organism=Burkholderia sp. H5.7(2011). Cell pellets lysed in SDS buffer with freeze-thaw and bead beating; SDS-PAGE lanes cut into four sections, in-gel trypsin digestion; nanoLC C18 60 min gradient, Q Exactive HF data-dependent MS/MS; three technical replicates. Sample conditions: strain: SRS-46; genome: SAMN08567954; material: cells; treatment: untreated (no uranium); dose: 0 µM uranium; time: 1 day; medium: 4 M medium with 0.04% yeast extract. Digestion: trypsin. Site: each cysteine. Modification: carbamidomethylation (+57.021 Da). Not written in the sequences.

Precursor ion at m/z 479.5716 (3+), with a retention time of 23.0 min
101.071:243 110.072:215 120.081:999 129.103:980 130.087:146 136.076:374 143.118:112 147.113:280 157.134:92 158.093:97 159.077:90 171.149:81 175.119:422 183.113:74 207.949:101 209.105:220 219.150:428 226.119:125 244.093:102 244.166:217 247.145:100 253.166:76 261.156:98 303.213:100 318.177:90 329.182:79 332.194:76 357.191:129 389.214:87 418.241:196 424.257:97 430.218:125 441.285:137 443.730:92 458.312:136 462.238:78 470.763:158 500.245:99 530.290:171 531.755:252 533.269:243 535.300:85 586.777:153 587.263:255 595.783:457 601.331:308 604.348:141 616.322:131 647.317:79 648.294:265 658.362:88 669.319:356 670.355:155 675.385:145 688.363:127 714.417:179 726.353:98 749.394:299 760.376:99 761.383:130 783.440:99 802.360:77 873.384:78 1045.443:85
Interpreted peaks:
* 120.081 = imm. F
* 129.103 = y1-H2O
* 595.783 = y11(2+)
* 219.150 = a2
* 669.319 = y12(2+)
* 147.113 = y1
* 531.755 = y10(2+)
* 101.071 = imm. Q
* 586.777 = y11-H2O(2+)
* 130.087 = y1-NH3
* 357.191 = b3-H2O
* 247.145 = b2
* 261.156 = y2
* 318.177 = y3
* 389.214 = y4
Peptide call: VFQGEREMAAGNK
Estimated confidence: 0.99
Other possibilities: nothing close
Mods: none
Chemical formula: C60H97N19O20S
Monoisotopic mass: 1435.6878 Da
Precursor mass error: +3.6 ppm
Explained intensity: 40%
Bond coverage: 7 of 12
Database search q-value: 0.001